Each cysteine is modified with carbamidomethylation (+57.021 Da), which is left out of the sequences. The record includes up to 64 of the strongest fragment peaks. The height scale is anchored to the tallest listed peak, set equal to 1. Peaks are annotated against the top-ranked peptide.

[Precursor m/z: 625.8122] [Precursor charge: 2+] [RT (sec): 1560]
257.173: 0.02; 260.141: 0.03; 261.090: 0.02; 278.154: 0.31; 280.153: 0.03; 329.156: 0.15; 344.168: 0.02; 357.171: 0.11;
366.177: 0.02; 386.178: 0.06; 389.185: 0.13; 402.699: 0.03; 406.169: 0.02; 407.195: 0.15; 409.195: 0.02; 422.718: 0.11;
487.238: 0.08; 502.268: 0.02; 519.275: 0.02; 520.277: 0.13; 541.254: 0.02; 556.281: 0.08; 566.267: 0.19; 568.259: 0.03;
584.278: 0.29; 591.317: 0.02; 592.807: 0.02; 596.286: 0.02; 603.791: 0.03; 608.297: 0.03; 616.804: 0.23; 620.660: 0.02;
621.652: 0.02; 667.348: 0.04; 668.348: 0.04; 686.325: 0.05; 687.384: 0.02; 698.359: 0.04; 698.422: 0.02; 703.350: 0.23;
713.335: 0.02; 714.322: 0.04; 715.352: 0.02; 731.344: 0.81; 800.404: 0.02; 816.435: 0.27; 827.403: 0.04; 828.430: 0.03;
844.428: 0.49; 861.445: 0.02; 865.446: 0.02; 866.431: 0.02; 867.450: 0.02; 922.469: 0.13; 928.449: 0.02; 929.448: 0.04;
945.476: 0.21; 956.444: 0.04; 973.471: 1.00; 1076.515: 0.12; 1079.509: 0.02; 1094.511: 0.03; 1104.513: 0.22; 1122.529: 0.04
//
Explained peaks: 278.154 [y2 +MK] | 407.195 [y3 +E] | 520.277 [y4 +L] | 667.348 [y5 +F] | 865.446 [y7 +PT] | 922.469 [y8 +G] | 1094.511 [y10 +GD] | 329.156 [b3 +RGD] | 386.178 [b4 +G] | 584.278 [b6 +PT] | 731.344 [b7 +F] | 366.177 [b7(2+)] | 844.428 [b8 +L] | 422.718 [b8(2+)] | 973.471 [b9 +E] | 487.238 [b9(2+)] | 1104.513 [b10 +M] | 260.141 [y2-18] | 389.185 [y3-18] | 502.268 [y4-18] | 1076.515 [y10-18] | 566.267 [b6-18] | 713.335 [b7-18] | 714.322 [b7-17] | 357.171 [b7-18(2+)] | 827.403 [b8-17] | 956.444 [b9-17] | 556.281 [a6] | 703.350 [a7] | 816.435 [a8] | 945.476 [a9] | 616.804 [precursor-18(2+)] | 261.090 [int EM]
Best candidate: RGDGPTFLEMK
Match confidence: high
Lower-ranked matches: none
Modified residues: none | Calculated mass: 1249.6125 Da | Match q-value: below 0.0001 | Neutral mass: 1249.610 Da | Residues the ladder does not order: G2-D3, P5-T6

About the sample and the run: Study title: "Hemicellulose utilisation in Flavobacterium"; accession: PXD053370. This one is from Flavobacterium sp. F52. The sample: strain: DSM2064 (UW101); material: whole cells; medium: minimal A medium with xyloglucan. Protease used: trypsin. The mass spectrometer used for acquisition was Orbitrap Fusion.